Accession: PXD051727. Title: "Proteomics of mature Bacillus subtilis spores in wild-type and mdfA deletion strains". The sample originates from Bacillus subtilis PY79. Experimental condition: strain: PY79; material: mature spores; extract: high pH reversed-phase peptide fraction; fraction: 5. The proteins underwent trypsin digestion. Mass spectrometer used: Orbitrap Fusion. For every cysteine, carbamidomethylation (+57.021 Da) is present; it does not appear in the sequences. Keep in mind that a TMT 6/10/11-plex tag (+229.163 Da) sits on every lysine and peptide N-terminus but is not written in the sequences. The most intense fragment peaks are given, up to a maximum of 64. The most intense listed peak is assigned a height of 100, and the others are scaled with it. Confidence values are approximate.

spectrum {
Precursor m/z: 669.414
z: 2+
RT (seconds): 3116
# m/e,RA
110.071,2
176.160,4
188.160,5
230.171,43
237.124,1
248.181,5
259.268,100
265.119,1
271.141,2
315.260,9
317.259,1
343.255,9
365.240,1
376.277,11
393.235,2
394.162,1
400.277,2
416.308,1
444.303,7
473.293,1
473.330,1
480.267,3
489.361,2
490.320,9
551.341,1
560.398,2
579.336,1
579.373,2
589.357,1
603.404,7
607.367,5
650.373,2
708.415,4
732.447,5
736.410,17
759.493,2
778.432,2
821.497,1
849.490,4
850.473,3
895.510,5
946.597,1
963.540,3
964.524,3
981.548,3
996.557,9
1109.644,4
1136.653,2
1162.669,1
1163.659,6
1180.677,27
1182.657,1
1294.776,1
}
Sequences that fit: {"YSVAQALK": "90%"}
Mods: only the fixed ones
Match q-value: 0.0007
Protein match: Probable spore germination lipoprotein YlaJ (ylaJ, O07634)
Location: 105-112
Taxon: Bacillus subtilis
Observed mass: 1336.813 Da
Order not shown by the fragments: none
Peak assignments: tag ion = 230.171; a1 = 365.240; y1 = 376.277; b1 = 393.235; b2 = 480.267; y2 = 489.361; a3 = 551.341; y3 = 560.398; b3 = 579.336; b4 = 650.373; y5 = 759.493; b5 = 778.432